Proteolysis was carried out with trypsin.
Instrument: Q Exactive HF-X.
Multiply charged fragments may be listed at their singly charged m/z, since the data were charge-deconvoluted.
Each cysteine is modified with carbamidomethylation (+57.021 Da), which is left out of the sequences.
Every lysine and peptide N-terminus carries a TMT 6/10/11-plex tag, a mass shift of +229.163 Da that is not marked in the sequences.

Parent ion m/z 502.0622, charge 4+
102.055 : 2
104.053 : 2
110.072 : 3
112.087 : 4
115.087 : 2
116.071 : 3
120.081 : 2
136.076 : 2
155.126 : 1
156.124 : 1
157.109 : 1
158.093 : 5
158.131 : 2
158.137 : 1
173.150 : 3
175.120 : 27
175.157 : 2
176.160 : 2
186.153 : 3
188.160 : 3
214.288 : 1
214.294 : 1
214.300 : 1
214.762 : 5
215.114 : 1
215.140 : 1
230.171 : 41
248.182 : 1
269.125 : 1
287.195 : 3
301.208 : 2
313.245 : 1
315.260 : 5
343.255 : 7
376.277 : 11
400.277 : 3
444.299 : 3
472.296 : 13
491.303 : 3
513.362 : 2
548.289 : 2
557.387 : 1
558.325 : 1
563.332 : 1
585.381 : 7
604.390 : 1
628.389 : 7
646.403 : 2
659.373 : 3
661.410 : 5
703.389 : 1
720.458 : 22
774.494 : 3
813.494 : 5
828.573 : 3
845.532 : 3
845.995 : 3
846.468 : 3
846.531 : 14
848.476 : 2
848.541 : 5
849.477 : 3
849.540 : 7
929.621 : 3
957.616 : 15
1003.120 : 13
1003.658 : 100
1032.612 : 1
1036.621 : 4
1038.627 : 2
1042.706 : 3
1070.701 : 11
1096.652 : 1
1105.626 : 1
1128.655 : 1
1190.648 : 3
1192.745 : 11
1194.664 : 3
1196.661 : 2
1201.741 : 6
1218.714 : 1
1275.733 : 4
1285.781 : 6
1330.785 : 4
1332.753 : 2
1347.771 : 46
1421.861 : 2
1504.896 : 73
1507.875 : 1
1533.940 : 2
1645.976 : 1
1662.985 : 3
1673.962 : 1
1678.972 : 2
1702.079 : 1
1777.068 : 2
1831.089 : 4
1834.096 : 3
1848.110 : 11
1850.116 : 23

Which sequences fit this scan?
{"LEIIDKDSKTR": 0.99}

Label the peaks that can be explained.
175.120	y1
720.458	y4
1192.745	y6
1533.940	y9
1662.985	y10
343.255	b1
472.296	b2
585.381	b3
813.494	b5
1285.781	b7
157.109	y1-H2O
158.093	y1-NH3
315.260	a1
444.299	a2
557.387	a3
1003.120	p++
102.055	immonium E
112.087	immonium R-NH3
230.171	cleaved tag

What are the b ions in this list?
b1, b2, b3, b5 and b7.